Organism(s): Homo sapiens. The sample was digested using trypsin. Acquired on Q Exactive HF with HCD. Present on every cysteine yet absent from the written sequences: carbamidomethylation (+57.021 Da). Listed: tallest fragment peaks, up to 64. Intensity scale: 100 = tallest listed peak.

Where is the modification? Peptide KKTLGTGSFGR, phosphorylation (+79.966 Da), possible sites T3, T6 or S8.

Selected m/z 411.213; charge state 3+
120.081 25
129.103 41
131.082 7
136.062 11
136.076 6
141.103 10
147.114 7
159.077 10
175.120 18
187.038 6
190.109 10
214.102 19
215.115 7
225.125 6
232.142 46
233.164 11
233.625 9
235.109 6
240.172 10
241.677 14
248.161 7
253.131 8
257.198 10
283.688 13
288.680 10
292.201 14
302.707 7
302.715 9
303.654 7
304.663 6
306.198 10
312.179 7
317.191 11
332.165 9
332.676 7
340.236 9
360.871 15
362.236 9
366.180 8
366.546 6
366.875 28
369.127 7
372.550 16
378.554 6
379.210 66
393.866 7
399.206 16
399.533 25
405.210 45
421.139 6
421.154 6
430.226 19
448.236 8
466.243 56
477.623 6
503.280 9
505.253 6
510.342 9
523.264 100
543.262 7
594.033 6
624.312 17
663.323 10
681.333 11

Localized to T3: KKT[Phospho]LGTGSFGR. b5^2+ at 304.663, y6 at 624.312 and y7 at 681.333 can be explained by T3 but not by T6. Putting the modification on T3 matches y4 at 466.243, y5 at 523.264 and y6 at 624.312; putting it on S8 does not.

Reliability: 0.99
Matched peaks:
  120.08 imm F
  129.10 b2^2+
  131.08 GT-CO internal
  159.08 GT internal
  175.12 y1
  190.11 y3^2+
  215.12 y2-NH3
  232.14 y2
  233.63 y4^2+
  235.11 SF internal
  240.17 b2-NH3
  253.13 y5-H2O^2+
  257.20 b2
  303.65 y6-H2O^2+
  304.66 b5^2+
  306.20 b6-H3PO4^2+
  332.17 y7-H2O^2+
  340.24 b3-H3PO4
  378.55 precursor-H3PO4^3+
  379.21 y3
  405.21 precursor-H2O^3+
  448.24 y4-H2O
  466.24 y4
  503.28 y10-H3PO4^2+
  505.25 y5-H2O
  510.34 b5-H3PO4
  523.26 y5
  543.26 y10-H2O^2+
  624.31 y6
  663.32 y7-H2O
  681.33 y7